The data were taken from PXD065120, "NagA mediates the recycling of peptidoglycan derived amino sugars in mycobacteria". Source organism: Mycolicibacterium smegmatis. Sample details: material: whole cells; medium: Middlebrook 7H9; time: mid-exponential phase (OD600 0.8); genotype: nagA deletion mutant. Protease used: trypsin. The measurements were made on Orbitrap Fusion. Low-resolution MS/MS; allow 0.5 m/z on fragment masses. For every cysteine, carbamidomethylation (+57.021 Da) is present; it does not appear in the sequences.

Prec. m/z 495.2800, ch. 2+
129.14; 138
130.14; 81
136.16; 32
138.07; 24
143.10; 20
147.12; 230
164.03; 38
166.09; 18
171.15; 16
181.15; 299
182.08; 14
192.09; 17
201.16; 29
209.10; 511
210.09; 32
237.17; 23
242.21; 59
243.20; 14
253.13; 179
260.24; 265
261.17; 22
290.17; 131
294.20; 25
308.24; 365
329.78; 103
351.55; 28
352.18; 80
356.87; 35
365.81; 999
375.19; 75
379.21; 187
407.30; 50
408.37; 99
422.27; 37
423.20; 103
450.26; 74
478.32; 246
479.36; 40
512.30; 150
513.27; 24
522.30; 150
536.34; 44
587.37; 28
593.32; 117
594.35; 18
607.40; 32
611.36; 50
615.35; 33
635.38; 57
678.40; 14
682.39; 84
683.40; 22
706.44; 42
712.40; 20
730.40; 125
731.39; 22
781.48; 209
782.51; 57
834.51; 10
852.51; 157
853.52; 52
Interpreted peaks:
y1	147.12
y2	260.24
y3	375.19
y4	512.30
y5	611.36
y6	682.39
y7	781.48
y8	852.51
b2	209.10
b3	308.24
b4	379.21
b5	478.32
b6	615.35
b7	730.40
b7++	365.81
y1-H2O	129.14
y2-H2O	242.21
y5-H2O	593.32
y8-H2O	834.51
b3-H2O	290.17
b7-H2O	712.40
a2	181.15
a5	450.26
a6	587.37
b5 M+1	479.36
y4 M+1	513.27
y6 M+1	683.40
b7 M+1	731.39
y7 M+1	782.51
y8 M+1	853.52
ID: HAVAVHDIK (confident)
PTMs: none
Chemical formula: C44H72N14O12
Theoretical neutral mass: 988.5454 Da
Precursor mass error: +0.0 ppm
Bond coverage: 8 of 8
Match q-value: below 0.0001
Stretches of unproven order: none